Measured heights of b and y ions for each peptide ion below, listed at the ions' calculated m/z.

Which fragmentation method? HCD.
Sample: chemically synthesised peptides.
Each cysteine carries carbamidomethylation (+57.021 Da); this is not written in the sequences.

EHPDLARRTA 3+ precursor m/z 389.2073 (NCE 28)
267.109|10.0 <b2>; 344.217|20.0 <y6(2+)>;
401.730|2.0 <y7(2+)>; 450.257|100.0 <y8(2+)>;
518.786|2.0 <y9(2+)>

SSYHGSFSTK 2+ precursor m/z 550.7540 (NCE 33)
147.113|86.0 <y1>; 175.071|10.0 <b2>;
248.160|41.0 <y2>; 335.193|14.0 <y3>;
382.190|77.0 <y7(2+)>; 463.722|29.0 <y8(2+)>;
475.194|17.0 <b4>; 482.261|13.0 <y4>;
507.238|17.0 <y9(2+)>; 532.215|12.0 <b5>;
569.293|19.0 <y5>; 619.247|12.0 <b6>;
626.314|100.0 <y6>; 763.373|60.0 <y7>;
766.315|11.0 <b7>; 926.437|10.0 <y8>

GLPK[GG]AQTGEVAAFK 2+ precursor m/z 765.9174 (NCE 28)
147.113|1.0 <y1>; 294.181|3.0 <y2>;
365.218|2.0 <y3>; 436.255|2.0 <y4>;
498.759|1.0 <b9(2+)>; 510.303|1.0 <b4>;
632.338|1.0 <y11(2+)>; 680.865|100.0 <y12(2+)>;
721.388|2.0 <y7>; 822.436|2.0 <y8>;
950.494|3.0 <y9>; 996.511|1.0 <b9>;
1021.531|8.0 <y10>; 1263.669|1.0 <y11>;
1360.722|2.0 <y12>

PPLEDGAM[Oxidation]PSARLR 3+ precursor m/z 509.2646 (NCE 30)
175.119|12.1 <y1>; 195.113|6.9 <b2>;
308.197|5.2 <b3>; 350.217|8.6 <y6(2+)>;
437.239|6.9 <b4>; 459.253|3.4 <y8(2+)>;
487.764|55.2 <y9(2+)>; 545.277|29.3 <y10(2+)>;
552.266|10.3 <b5>; 609.288|1.7 <b6>;
609.798|81.0 <y11(2+)>; 619.795|3.4 <b12(2+)>;
666.340|67.2 <y12(2+)>; 676.337|3.4 <b13(2+)>;
680.325|13.8 <b7>; 699.426|6.9 <y6>;
714.867|100.0 <y13(2+)>; 827.360|1.7 <b8>

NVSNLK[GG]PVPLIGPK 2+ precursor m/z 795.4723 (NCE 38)
147.113|2.0 <y1>; 214.119|20.0 <b2>;
244.166|6.0 <y2>; 301.151|5.0 <b3>;
301.187|24.0 <y3>; 414.271|11.0 <y4>;
415.194|4.0 <b4>; 527.355|2.0 <y5>;
528.278|10.0 <b5>; 531.837|5.0 <y9(2+)>;
588.379|1.0 <y10(2+)>; 624.408|61.0 <y6>;
723.476|4.0 <y7>; 770.416|2.0 <b6>;
820.529|100.0 <y8>; 1062.667|16.0 <y9>;
1175.751|4.0 <y10>; 1289.758|2.0 <b11>;
1376.826|5.0 <y12>

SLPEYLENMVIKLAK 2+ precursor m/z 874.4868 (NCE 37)
147.113|44.0 <y1>; 201.123|30.0 <b2>;
218.150|68.0 <y2>; 298.176|8.0 <b3>;
331.234|68.0 <y3>; 427.219|7.0 <b4>;
458.786|2.0 <y8(2+)>; 459.329|100.0 <y4>;
523.307|2.0 <y9(2+)>; 572.413|60.0 <y5>;
579.849|7.0 <y10(2+)>; 590.282|3.0 <b5>;
661.381|16.0 <y11(2+)>; 671.481|41.0 <y6>;
725.902|7.0 <y12(2+)>; 765.915|6.0 <b13(2+)>;
774.429|52.0 <y13(2+)>; 802.522|25.0 <y7>;
916.565|64.0 <y8>; 1045.607|87.0 <y9>;
1158.692|54.0 <y10>; 1321.755|52.0 <y11>;
1450.797|16.0 <y12>; 1547.850|12.0 <y13>

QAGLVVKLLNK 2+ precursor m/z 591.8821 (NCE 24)
147.113|34.8 <y1>; 200.103|43.5 <b2>;
257.124|15.9 <b3>; 261.156|33.3 <y2>;
370.208|31.9 <b4>; 374.240|15.9 <y3>;
407.281|10.1 <y7(2+)>; 469.277|21.7 <b5>;
487.324|20.3 <y4>; 492.334|37.7 <y9(2+)>;
518.829|15.9 <b10(2+)>; 527.853|15.9 <y10(2+)>;
568.345|10.1 <b6>; 615.419|33.3 <y5>;
714.487|85.5 <y6>; 813.556|76.8 <y7>;
922.608|20.3 <b9>; 926.640|20.3 <y8>;
983.661|100.0 <y9>

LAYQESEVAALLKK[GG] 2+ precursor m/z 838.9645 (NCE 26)
185.128|15.0 <b2>; 261.156|100.0 <y1>;
348.192|13.0 <b3>; 389.251|80.0 <y2>;
476.250|18.0 <b4>; 502.335|59.0 <y3>;
605.293|30.0 <b5>; 615.419|51.0 <y4>;
665.372|17.0 <y11(2+)>; 686.456|64.0 <y5>;
692.325|14.0 <b6>; 746.904|46.0 <y12(2+)>;
757.493|97.0 <y6>; 782.422|35.0 <y13(2+)>;
856.561|53.0 <y7>; 920.436|21.0 <b8>;
985.604|31.0 <y8>; 991.473|21.0 <b9>;
1062.510|25.0 <b10>; 1072.636|80.0 <y9>;
1175.594|19.0 <b11>; 1201.679|93.0 <y10>;
1329.737|23.0 <y11>; 1492.801|12.0 <y12>

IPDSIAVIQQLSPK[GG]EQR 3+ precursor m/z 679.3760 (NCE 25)
175.119|4.0 <y1>; 211.144|6.0 <b2>;
303.178|9.0 <y2>; 326.171|3.0 <b3>;
337.683|1.0 <y4(2+)>; 386.209|50.0 <y5(2+)>;
413.203|9.0 <b4>; 429.725|37.0 <y6(2+)>;
432.220|6.0 <y3>; 486.267|10.0 <y7(2+)>;
526.287|7.0 <b5>; 550.296|6.0 <y8(2+)>;
597.324|13.0 <b6>; 614.326|9.0 <y9(2+)>;
670.868|13.0 <y10(2+)>; 674.358|6.0 <y4>;
696.393|58.0 <b7>; 720.402|8.0 <y11(2+)>;
755.920|19.0 <y12(2+)>; 771.411|99.0 <y5>;
802.954|1.0 <b14(2+)>; 809.477|28.0 <b8>;
812.462|4.0 <y13(2+)>; 855.979|7.0 <y14(2+)>;
858.443|100.0 <y6>; 867.475|1.0 <b15(2+)>;
913.492|12.0 <y15(2+)>; 937.535|17.0 <b9>;
962.018|20.0 <y16(2+)>; 971.527|33.0 <y7>;
1065.594|27.0 <b10>; 1099.585|18.0 <y8>;
1178.678|4.0 <b11>; 1227.644|7.0 <y9>;
1265.710|2.0 <b12>; 1340.728|3.0 <y10>